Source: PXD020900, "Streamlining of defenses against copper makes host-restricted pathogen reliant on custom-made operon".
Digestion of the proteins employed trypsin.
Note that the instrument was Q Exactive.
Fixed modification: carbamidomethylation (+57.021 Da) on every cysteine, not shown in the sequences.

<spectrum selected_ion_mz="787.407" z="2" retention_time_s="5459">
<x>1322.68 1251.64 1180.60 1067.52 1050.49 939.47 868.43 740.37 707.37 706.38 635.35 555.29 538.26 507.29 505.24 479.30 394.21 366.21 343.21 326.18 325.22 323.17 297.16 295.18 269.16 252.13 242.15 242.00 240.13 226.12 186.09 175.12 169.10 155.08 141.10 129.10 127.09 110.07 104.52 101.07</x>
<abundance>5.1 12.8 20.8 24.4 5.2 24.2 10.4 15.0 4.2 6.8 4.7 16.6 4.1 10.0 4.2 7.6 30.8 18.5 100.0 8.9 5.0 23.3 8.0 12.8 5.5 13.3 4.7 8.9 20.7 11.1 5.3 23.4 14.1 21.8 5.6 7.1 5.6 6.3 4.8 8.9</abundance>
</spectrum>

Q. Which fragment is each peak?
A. 175.12 -> y1 +R | 343.21 -> y3 +PA | 555.29 -> y5 +PD | 740.37 -> y7 +GQ | 868.43 -> y8 +Q | 939.47 -> y9 +A | 1067.52 -> y10 +Q | 1180.60 -> y11 +L | 1251.64 -> y12 +A | 1322.68 -> y13 +A | 155.08 -> b2 +PG | 252.13 -> b3 +P | 323.17 -> b4 +A | 394.21 -> b5 +A | 507.29 -> b6 +L | 635.35 -> b7 +Q | 706.38 -> b8 +A | 326.18 -> y3-NH3 | 538.26 -> y5-NH3 | 1050.49 -> y10-NH3 | 127.09 -> a2 | 295.18 -> a4 | 366.21 -> a5 | 479.30 -> a6 | 141.10 -> internal PA-CO | 169.10 -> internal PA | 186.09 -> internal QG | 226.12 -> internal QP | 240.13 -> internal PAA | 242.15 -> internal LQ | 297.16 -> internal GPAA | 101.07 -> imm Q

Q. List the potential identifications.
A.
1. PGPAALQAQGQPDPAR (firm)

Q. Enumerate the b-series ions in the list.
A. b2, b3, b4, b5, b6, b7 and b8.

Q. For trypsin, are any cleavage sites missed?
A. None.

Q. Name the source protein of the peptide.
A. Glutamine--tRNA ligase (glnS, Q7WGA6), residues 36 to 51.